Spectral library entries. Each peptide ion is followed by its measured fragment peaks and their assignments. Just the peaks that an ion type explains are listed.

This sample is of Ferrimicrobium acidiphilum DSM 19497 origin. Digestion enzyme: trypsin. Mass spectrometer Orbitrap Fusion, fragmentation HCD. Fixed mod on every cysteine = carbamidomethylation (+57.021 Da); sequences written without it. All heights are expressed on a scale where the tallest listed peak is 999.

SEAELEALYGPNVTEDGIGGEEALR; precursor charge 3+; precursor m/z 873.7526
(175.1193,73) = y1|(201.0868,58) = int(EA)|(368.1930,47) = int(GPNV)|(417.1650,81) = b4|(488.2859,69) = y4|(512.2330,49) = b5-H2O|
(530.2493,47) = b5|(659.2937,78) = b6|(674.3489,265) = y6|(712.3226,133) = b7-H2O|(730.3293,172) = b7|(731.3710,999) = y7|
(778.8845,162) = y15^2|(798.8882,95) = y16-NH3^2|(807.3996,327) = y16^2|(843.4104,161) = b8|(844.4440,197) = y8|(888.9297,173) = y17^2|
(901.4760,280) = y9|(945.4606,122) = y18^2|(1006.4726,159) = b9|(1016.5037,296) = y10|(1145.5487,232) = y11|(1246.5995,445) = y12|
(1345.6534,67) = y13
Conf.: almost certain, 99%